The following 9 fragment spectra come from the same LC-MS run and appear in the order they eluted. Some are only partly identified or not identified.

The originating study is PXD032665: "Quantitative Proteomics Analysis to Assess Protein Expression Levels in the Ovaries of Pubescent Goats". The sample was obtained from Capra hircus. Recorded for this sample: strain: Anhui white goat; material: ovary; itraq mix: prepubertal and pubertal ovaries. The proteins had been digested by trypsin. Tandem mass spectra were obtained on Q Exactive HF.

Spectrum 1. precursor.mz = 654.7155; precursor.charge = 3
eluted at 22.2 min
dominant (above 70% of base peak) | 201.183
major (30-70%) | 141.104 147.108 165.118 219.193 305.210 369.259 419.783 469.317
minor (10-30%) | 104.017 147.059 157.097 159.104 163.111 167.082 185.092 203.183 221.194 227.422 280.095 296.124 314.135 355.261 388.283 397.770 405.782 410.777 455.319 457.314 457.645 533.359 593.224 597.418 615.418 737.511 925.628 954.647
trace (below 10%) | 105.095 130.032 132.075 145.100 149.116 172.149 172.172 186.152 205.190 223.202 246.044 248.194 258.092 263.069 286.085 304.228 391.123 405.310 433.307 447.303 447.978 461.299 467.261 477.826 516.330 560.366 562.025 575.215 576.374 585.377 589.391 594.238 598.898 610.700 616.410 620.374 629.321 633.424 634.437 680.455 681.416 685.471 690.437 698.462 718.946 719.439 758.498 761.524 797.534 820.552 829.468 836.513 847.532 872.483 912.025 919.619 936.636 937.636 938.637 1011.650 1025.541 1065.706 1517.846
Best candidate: [+304.2054]-K[+304.2054]TVK[+304.2054]PSEC[+71.0371]S
Est. probability: 30%
Other candidates: none
Explained peaks: 305.210 is cleaved tag, 369.259 is b1²⁺, 419.783 is b2²⁺, 469.317 is b3²⁺, 593.224 is y5, 410.777 is b2-H2O²⁺, 280.095 is y2, 737.511 is b1, 820.552 is b2-H2O, 938.637 is b3 M+1, 937.636 is b3, 919.619 is b3-H2O, 685.471 is b4²⁺, 575.215 is y5-H2O, 391.123 is y3-H2O

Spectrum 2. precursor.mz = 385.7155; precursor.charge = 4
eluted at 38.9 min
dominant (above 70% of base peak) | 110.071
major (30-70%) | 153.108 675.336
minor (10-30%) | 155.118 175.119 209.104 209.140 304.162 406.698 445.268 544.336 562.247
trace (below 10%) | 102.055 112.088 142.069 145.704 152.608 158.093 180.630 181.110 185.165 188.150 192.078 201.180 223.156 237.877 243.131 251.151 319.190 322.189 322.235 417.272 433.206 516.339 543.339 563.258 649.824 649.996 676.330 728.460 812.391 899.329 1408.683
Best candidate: [+304.2054]-T[-18.0106]GVLAHLEEER
Est. probability: 85%
Other candidates: none
Explained peaks: 110.071 is immonium H, 675.336 is y5, 544.336 is b3, 445.268 is b2, 562.247 is y4, 175.119 is y1, 406.698 is y6²⁺, 304.162 is y2, 209.104 is internal-AH, 516.339 is a3, 223.156 is internal-HL-CO, 251.151 is internal-HL, 433.206 is y3, 322.189 is internal-LAH, 417.272 is a2, 812.391 is y6, 158.093 is y1-NH3, 102.055 is immonium E, 181.110 is internal-AH-CO, 112.088 is immonium R-NH3, 728.460 is b5

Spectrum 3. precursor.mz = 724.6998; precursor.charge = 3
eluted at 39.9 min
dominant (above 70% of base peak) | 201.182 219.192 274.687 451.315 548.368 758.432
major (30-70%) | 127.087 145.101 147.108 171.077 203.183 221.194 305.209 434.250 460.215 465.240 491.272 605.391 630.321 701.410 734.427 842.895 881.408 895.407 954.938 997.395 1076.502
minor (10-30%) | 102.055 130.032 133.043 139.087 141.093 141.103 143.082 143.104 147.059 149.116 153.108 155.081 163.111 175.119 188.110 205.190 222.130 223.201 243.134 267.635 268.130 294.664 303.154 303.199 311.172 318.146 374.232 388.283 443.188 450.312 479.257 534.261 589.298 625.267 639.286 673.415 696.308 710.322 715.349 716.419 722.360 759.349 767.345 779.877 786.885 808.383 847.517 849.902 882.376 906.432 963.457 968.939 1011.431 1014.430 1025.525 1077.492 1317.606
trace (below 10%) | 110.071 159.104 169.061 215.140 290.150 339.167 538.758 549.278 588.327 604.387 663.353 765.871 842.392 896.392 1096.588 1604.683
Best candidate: [+304.2054]-EGPLGPP[+15.9949]GAP[+15.9949]GFEGLP[+15.9949]GDR
Est. probability: 70%
Other candidates: none
Explained peaks: 758.432 is b5, 1076.502 is y10, 460.215 is y4, 491.272 is b2, 630.321 is y6, 434.250 is b1, 701.410 is b4, 175.119 is y1, 102.055 is immonium E, 443.188 is y4-NH3, 268.130 is internal-GPP[+15.9949], 673.415 is a4, 1317.606 is y13, 759.349 is y7, 963.457 is y9, 906.432 is y8, 318.146 is internal-P[+15.9949]GF, 339.167 is internal-PP[+15.9949]GA, 290.150 is y2, 538.758 is y10²⁺, 588.327 is b3, 1096.588 is b9

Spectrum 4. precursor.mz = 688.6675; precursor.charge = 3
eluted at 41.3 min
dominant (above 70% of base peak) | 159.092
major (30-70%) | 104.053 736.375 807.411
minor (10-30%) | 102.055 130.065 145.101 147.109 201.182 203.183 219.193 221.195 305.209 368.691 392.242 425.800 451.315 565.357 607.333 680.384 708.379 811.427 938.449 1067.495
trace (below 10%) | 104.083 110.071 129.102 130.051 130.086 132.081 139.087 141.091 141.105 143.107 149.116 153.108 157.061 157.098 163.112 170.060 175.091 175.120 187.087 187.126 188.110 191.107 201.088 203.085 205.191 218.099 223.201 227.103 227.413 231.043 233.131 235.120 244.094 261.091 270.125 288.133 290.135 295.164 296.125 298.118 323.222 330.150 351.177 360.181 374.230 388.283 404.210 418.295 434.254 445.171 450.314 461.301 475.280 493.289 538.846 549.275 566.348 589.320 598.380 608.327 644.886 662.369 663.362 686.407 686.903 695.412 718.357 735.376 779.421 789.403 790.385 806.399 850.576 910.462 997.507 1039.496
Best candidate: [+304.2054]-STNEAMEWMN[+0.9840]NK[+304.2054]
Est. probability: 95%
Other candidates: none
Explained peaks: 159.092 is immonium W, 807.411 is b5, 736.375 is b4, 104.053 is immonium M, 1067.495 is b7, 102.055 is immonium E, 451.315 is y1, 680.384 is y3, 607.333 is b3, 938.449 is b6, 565.357 is y2, 305.209 is cleaved tag, 392.242 is b1, 811.427 is y4, 708.379 is a4, 493.289 is b2, 779.421 is a5, 1039.496 is a7, 261.091 is internal-ME, 475.280 is b2-H2O, 997.507 is y5, 790.385 is b5-NH3, 718.357 is b4-H2O, 663.362 is y3-NH3, 175.091 is internal-AM-CO, 789.403 is b5-H2O, 589.320 is b3-H2O, 203.085 is internal-AM, 201.088 is internal-EA

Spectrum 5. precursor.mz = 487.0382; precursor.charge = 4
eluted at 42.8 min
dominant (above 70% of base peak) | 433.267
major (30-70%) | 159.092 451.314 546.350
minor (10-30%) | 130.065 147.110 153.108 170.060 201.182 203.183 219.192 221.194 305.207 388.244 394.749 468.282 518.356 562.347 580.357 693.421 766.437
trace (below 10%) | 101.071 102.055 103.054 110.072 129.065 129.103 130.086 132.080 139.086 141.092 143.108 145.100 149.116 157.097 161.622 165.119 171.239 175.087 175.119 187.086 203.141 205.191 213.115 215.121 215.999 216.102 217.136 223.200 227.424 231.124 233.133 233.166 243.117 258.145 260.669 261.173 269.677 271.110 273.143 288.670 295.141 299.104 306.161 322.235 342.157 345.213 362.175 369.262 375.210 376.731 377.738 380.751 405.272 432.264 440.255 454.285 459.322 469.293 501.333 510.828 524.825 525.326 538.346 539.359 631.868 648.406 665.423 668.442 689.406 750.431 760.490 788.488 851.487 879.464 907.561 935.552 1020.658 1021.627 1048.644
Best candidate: [+304.2054]-RDIVFLVDGSSK[+304.2054] as its M+1 isotope
Est. probability: 99%
Other candidates: none
Explained peaks: 451.314 is y1, 468.282 is b5²⁺, 394.749 is b4²⁺, 935.552 is b5, 788.488 is b4, 288.670 is b2²⁺, 525.326 is b6²⁺ M+1, 345.213 is b3²⁺, 524.825 is b6²⁺, 907.561 is a5, 1048.644 is b6, 538.346 is y2, 760.490 is a4, 269.677 is y2²⁺, 631.868 is b8²⁺, 261.173 is y2-H2O²⁺ M+1, 879.464 is y6-NH3, 260.669 is y2-H2O²⁺

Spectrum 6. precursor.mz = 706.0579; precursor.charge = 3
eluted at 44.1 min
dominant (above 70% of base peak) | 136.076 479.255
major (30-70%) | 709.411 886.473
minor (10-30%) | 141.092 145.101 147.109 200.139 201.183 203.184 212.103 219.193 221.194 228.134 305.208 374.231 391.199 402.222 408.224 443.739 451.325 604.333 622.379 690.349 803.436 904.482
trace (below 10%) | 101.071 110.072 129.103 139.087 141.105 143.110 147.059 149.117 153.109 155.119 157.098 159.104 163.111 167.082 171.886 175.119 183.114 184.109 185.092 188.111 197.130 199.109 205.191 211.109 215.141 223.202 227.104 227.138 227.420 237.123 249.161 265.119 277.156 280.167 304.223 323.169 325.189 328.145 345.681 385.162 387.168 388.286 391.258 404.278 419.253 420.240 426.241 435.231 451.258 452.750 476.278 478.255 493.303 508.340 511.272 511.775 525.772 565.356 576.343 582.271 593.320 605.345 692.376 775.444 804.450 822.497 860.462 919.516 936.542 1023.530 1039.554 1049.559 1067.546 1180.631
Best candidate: [+304.2054]-C[+71.0371]PNLTYLNLSGNK[+304.2054]
Est. probability: 75%
Other candidates: none
Explained peaks: 479.255 is b1, 136.076 is immonium Y, 709.411 is y4, 886.473 is b5-H2O, 690.349 is b3, 212.103 is internal-PN, 622.379 is y3, 803.436 is b4, 904.482 is b5, 391.199 is internal-YLN, 228.134 is internal-NL, 200.139 is internal-NL-CO, 1067.546 is b6, 451.258 is a1, 237.123 is internal-TY-CO, 565.356 is y2, 936.542 is y6, 325.189 is internal-PNL, 822.497 is y5, 265.119 is internal-TY, 775.444 is a4, 476.278 is y10³⁺, 1039.554 is a6, 184.109 is internal-PN-CO, 1180.631 is b7, 919.516 is y6-NH3

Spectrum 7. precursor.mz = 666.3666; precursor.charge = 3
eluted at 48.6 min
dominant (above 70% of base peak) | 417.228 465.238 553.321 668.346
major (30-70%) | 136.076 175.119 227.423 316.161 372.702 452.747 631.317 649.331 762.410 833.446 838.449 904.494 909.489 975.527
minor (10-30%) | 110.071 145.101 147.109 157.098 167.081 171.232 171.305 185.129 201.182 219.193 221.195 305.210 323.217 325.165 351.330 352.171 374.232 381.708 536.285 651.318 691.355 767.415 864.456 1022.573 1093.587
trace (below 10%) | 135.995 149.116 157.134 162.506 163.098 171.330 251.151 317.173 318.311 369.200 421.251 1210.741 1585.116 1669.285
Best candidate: [+304.2054]-C[+57.0215]PSIAAAIAAVN[+0.9840]ALHGR
Est. probability: 99%
Other candidates: none
Explained peaks: 553.321 is y5, 465.238 is b1, 668.346 is y6, 975.527 is b7, 904.494 is b6, 833.446 is b5, 649.331 is b3, 909.489 is y9, 762.410 is b4, 175.119 is y1, 838.449 is y8, 631.317 is b3-H2O, 110.071 is immonium H, 352.171 is y3-NH3, 651.318 is y6-NH3, 767.415 is y7, 305.210 is cleaved tag, 536.285 is y5-NH3, 185.129 is internal-IA, 1022.573 is y10, 157.134 is internal-IA-CO, 369.200 is y3, 251.151 is internal-LH

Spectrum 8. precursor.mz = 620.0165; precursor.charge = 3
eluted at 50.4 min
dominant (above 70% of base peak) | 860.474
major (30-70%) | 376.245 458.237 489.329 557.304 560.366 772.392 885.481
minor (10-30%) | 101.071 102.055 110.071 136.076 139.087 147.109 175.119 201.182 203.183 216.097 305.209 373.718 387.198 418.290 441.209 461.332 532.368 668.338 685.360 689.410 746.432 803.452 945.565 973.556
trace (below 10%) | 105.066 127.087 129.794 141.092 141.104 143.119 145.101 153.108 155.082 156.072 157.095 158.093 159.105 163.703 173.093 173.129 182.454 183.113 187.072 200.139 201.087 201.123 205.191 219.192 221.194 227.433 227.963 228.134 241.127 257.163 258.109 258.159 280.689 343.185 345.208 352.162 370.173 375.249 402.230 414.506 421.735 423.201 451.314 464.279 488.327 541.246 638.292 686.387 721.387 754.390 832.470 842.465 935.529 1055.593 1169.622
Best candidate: [+304.2054]-ALAEGGGILSQVAET[-18.0106]R
Est. probability: 90%
Other candidates: none
Explained peaks: 860.474 is b7, 376.245 is b1, 772.392 is y7, 489.329 is b2, 458.237 is y4, 885.481 is y8, 560.366 is b3, 557.304 is y5, 973.556 is b8, 102.055 is immonium E, 689.410 is b4, 216.097 is internal-SQ, 685.360 is y6, 803.452 is b6, 387.198 is y3, 101.071 is immonium Q, 668.338 is y6-NH3, 175.119 is y1, 945.565 is a8, 746.432 is b5, 532.368 is a3, 461.332 is a2, 441.209 is y4-NH3, 201.087 is internal-AE, 183.113 is internal-LS-H2O, 1169.622 is y12, 228.134 is internal-QV, 158.093 is y1-NH3, 173.129 is internal-LS-CO, 370.173 is y3-NH3, 201.123 is internal-LS, 754.390 is y7-H2O, 200.139 is internal-QV-CO, 842.465 is b7-H2O, 241.127 is y2-NH3, 1055.593 is y10, 258.159 is y2, 173.093 is internal-AE-CO, 187.072 is internal-EG, 258.109 is internal-AEG, 343.185 is y6²⁺

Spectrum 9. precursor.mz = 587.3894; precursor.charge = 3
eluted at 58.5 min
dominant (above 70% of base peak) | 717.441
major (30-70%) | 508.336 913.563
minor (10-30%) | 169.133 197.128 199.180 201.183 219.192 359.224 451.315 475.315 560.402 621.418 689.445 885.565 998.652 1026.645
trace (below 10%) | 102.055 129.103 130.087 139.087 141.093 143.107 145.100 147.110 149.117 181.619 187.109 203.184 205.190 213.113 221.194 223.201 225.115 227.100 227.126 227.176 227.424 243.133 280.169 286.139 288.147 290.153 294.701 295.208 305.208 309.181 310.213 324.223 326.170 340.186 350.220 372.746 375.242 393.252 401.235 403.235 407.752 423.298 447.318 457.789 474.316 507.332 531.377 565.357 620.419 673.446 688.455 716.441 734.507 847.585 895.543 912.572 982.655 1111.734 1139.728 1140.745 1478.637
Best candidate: [+304.2054]-LLE[+57.0215]PVLLLGK[+304.2054]
Est. probability: 60%
Other candidates: none
Explained peaks: 717.441 is b3, 508.336 is y2, 913.563 is b5, 885.565 is a5, 689.445 is a3, 169.133 is internal-PV-CO, 621.418 is y3, 197.128 is internal-PV, 998.652 is a6, 1026.645 is b6, 451.315 is y1, 199.180 is internal-LL-CO, 1111.734 is a7, 734.507 is y4, 227.176 is internal-LL, 847.585 is y5, 1139.728 is b7, 305.208 is cleaved tag, 895.543 is b5-H2O, 531.377 is b2